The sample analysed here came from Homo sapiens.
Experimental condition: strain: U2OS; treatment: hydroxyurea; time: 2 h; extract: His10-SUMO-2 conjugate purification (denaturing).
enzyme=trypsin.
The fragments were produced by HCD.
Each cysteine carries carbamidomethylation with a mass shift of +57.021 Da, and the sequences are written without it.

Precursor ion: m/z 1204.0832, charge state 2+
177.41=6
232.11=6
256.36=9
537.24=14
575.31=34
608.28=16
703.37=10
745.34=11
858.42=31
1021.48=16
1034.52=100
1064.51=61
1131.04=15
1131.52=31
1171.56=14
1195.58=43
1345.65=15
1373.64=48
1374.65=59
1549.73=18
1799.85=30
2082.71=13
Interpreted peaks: 575.31 (y5); 703.37 (y6 +Q); 1034.52 (y9 +PSF); 1171.56 (y10 +H); 1549.73 (y13 +YSQ); 1799.85 (y15 +HL); 537.24 (b6); 608.28 (b7 +A); 745.34 (b8 +H); 858.42 (b9 +L); 1021.48 (b10 +Y); 1373.64 (b13 +SQH); 1131.04 (b21^2); 1345.65 (a13); 1195.58 (precursor-NH3^2); 1374.65 (b13 isotope)
Match: SGPSAHAHLYSQHPSFQTQQAK, probability 0.90
PTMs: none; Cleavages seen: 10 of 21; Protein's organism: Homo sapiens; Precursor neutral mass: 2406.152 Da; Order not shown by the fragments: S1-H6, S11-Q12, P14-F16, T18-A21